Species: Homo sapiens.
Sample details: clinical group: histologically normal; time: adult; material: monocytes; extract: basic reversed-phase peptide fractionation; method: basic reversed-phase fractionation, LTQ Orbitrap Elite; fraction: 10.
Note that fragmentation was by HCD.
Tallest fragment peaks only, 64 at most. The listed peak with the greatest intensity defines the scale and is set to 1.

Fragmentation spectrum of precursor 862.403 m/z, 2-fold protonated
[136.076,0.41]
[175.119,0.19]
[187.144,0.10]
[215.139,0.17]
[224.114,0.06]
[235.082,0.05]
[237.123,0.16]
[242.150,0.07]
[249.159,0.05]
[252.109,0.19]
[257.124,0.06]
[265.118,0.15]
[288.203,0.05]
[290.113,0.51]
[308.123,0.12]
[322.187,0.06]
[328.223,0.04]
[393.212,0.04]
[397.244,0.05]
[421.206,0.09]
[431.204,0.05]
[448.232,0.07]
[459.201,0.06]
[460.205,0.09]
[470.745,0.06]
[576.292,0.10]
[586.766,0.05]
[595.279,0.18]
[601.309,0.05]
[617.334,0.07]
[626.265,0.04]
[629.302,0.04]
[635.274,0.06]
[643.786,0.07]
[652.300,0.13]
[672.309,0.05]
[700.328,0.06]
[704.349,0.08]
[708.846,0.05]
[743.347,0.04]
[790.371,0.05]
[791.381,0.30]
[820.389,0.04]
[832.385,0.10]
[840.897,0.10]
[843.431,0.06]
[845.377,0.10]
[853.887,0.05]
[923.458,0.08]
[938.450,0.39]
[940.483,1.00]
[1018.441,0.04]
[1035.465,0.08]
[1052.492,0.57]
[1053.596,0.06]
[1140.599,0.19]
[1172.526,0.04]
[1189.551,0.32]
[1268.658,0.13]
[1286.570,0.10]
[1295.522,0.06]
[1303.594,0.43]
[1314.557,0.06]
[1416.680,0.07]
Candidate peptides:
* [Carbamyl]-TYINHNFSQQC[Carbamidomethyl]LR, 99%
Elemental formula: C73H110N24O23S; Protein's organism: Homo sapiens; Observed mass: 1722.791 Da; Order not shown by the fragments: none
Interpreted peaks:
ion	m/z
immonium Y	136.076
y1	175.119
internal NH-CO	224.114
internal NH	252.109
internal QQ	257.124
y2	288.203
b2-H2O	290.113
b2	308.123
a3	393.212
b3	421.206
y3-NH3	431.204
y3	448.232
y4	576.292
y9-NH3++	586.766
y9++	595.279
y10-NH3++	643.786
y10++	652.300
b5	672.309
y11-NH3++	700.328
y5	704.349
y11++	708.846
y12++	790.371
y6	791.381
p-NH3++	853.887
y7	938.450
y8-NH3	1035.465
y8	1052.492
y9-NH3	1172.526
y9	1189.551
y10-NH3	1286.570
y10	1303.594
y11	1416.680